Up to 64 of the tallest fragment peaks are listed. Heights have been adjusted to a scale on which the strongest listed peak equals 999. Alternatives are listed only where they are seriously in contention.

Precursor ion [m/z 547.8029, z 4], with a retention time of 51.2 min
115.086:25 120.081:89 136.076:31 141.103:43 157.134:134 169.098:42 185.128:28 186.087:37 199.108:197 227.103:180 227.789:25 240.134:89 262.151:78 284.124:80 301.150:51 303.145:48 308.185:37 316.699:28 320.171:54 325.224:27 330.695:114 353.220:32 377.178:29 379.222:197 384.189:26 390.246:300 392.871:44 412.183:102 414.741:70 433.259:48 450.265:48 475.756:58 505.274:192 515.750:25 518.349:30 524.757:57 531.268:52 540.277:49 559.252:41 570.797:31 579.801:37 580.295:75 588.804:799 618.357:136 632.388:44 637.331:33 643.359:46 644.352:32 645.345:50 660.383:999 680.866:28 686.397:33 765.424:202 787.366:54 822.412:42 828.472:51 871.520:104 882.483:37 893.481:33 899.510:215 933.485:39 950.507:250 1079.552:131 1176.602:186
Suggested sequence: YRILNPAAIPEGQFIDSRK
ID confidence: confident, 99%
Modifications: none; Calculated mass: 2187.1800 Da; Precursor mass error: +1.1 ppm; Matched intensity: 88%; Observed mass: 2187.182 Da; Order taken from the database: Y1-R2, L4-N5, S17-K19
Fragment matches: 660.383 (b5) | 588.804 (y10++) | 390.246 (y3) | 950.507 (y8) | 899.510 (b8) | 765.424 (y6) | 199.108 (internal PE-CO) | 379.222 (b6++) | 505.274 (y4) | 1176.602 (y10) | 227.103 (internal PE) | 618.357 (y5) | 157.134 (internal AI-CO) | 1079.552 (y9) | 330.695 (b5++) | 871.520 (a8) | 412.183 (internal PEGQ) | 120.081 (imm(F)) | 240.134 (internal PAA) | 284.124 (internal PEG) | 580.295 (y10-NH3++) | 414.741 (b7++) | 475.756 (y8++) | 320.171 (b2) | 531.268 (y9-H2O++) | 828.472 (b7) | 645.345 (y11++) | 540.277 (y9++) | 433.259 (b3) | 303.145 (b2-NH3) | 643.359 (b5-NH3) | 392.871 (y10+++) | 632.388 (a5) | 169.098 (y4+++) | 559.252 (internal PEGQF) | 933.485 (y8-NH3) | 882.483 (b8-NH3) | 579.801 (y10-H2O++) | 186.087 (internal GQ) | 893.481 (y7) | 353.220 (internal PAAI) | 136.076 (imm(Y)) | 680.866 (y12++) | 185.128 (internal AI)

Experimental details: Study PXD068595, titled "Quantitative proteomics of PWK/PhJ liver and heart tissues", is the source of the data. Sample from Mus musculus. Recorded for this sample: strain: PWK/PhJ; material: heart. Enzyme: trypsin. Run on Orbitrap Exploris 480, fragmented with HCD.